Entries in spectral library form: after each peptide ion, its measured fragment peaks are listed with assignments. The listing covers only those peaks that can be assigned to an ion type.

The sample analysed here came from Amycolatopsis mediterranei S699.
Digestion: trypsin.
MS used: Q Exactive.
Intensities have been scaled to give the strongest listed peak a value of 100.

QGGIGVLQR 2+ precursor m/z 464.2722
72.0813 29 immonium V
84.0449 14 immonium Q-NH3
86.0969 100 immonium L/I
101.0713 12 a1
143.1178 20 int GI-CO
158.0923 4 a2
168.0769 9 b2-H2O
169.0608 5 b2-NH3
171.1127 6 int GI
175.1188 26 y1
186.0872 7 b2
225.0980 5 b3-H2O
228.1350 4 int GGI
243.1083 8 b3
286.1517 5 y2-NH3
303.1771 11 y2
338.1828 3 b4-H2O
339.1640 7 b4-NH3
396.1899 11 b5-NH3
416.2607 22 y3
515.3322 5 y4
572.3506 38 y5
P(correct): 99%

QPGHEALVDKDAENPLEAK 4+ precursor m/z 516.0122
147.1126 34 y1
183.1487 18 int PL-CO
201.5969 14 b4-H2O²⁺
211.1439 14 int PL
218.1495 60 y2
226.1182 30 b2
244.1291 17 int DK
279.1685 49 y5²⁺
301.6370 47 b6-H2O²⁺
329.1822 41 y3-H2O
340.1858 26 int PLE
347.1919 31 y3
358.1797 14 b7-H2O²⁺
402.1876 32 b4-H2O
403.1723 21 b4-NH3
411.2209 14 int PLEA
460.2754 34 y4
531.2324 13 b5-H2O
532.2153 52 b5-NH3
557.3286 100 y5
587.2844 18 b11-NH3²⁺
602.2658 26 b6-H2O
603.2521 88 b6-NH3
615.3036 14 y11²⁺
622.8018 17 b12-NH3²⁺
671.3761 19 y6
686.8248 12 b13-H2O²⁺
687.3253 20 b13-NH3²⁺
715.3523 20 b7-H2O
716.3367 52 b7-NH3
743.8524 20 b14-H2O²⁺
744.3474 27 b14-NH3²⁺
814.4167 14 b8-H2O
815.4073 32 b8-NH3
871.4527 15 y8
930.4322 23 b9-NH3
986.4769 25 y9
P(correct): 99%

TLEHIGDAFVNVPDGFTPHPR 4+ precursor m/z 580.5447
175.1191 12 y1
185.0910 11 int PD-CO
186.1235 54 int VN-CO
187.1432 9 a2
213.0865 15 int PD
214.1177 37 int VN
215.1403 8 b2
270.1071 12 int PDG
272.1709 26 y2
341.8363 15 y9³⁺
481.2367 15 b4
503.2473 10 y9-H2O²⁺
506.2835 66 y4
512.2537 100 y9²⁺
594.3185 14 b5
607.3297 36 y5
766.3628 11 b7
811.4189 45 y7
837.4084 71 b8
926.4473 53 y8
984.4808 65 b9
1023.4898 45 y9
1083.5454 12 b10
1197.5784 15 b11
P(correct): 99%

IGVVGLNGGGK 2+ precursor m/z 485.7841
72.0814 74 immonium V
84.0813 13 immonium K-NH3
86.0969 100 immonium L/I
129.1022 20 y1-H2O
130.0869 8 y1-NH3
143.1178 47 a2
147.1127 18 y1
171.1128 18 b2
204.1348 5 y2
242.1859 39 a3
270.1805 30 b3
318.1763 6 y4
432.2198 9 y5
545.3002 5 y6
602.3248 44 y7
857.4843 17 y10
P(correct): 90%